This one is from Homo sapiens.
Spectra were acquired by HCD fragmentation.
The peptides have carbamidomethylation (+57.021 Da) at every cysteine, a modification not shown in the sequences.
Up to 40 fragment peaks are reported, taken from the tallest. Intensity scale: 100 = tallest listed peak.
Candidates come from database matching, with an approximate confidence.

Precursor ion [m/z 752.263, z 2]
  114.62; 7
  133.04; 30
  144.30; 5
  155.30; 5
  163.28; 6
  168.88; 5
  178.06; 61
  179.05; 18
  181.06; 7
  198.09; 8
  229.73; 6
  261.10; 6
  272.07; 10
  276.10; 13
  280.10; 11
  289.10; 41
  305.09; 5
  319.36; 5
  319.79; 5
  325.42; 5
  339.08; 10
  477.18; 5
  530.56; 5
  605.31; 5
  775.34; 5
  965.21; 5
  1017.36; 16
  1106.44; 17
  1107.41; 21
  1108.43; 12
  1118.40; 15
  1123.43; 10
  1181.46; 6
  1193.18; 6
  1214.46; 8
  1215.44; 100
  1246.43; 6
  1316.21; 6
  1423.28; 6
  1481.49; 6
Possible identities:
1. CQPTCCRTTCC (0.90)
Theoretical neutral mass: 1502.5193 Da
Matched intensity: 41%
Neutral mass: 1502.511 Da
Residues whose order the peaks leave open: C1-Q2, P3-T9
Assigned peaks: y(1) 179.05, y(2) 339.08, y(9) 1215.44, b(2) 289.10, b(2)-NH3 272.07, a(1) 133.04, a(2) 261.10